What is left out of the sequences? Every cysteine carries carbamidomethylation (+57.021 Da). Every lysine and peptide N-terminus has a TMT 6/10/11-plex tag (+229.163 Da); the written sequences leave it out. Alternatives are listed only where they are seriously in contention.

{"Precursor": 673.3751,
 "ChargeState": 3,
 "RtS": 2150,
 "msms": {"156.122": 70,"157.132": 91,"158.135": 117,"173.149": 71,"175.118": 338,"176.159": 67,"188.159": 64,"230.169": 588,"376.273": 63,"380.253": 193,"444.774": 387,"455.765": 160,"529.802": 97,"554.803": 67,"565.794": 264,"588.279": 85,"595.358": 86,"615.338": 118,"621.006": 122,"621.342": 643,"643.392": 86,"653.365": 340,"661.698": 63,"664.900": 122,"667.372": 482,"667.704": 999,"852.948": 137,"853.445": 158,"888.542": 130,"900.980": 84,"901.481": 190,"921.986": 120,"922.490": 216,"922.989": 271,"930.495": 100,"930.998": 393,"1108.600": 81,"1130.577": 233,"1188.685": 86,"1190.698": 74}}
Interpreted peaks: no assignments
Matches: no peptide assigned
Observed mass: 2017.103 Da

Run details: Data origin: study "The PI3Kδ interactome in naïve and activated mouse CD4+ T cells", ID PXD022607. In terms of species, the sample is from Mus musculus. Recorded for this sample: material: CD4+ T cell blasts; extract: streptavidin affinity purification; mixed: p110δ-AviTag vs control pull-down, unstimulated vs TCR-stimulated. Proteins were proteolysed with trypsin. These are HCD spectra acquired on Q Exactive Plus.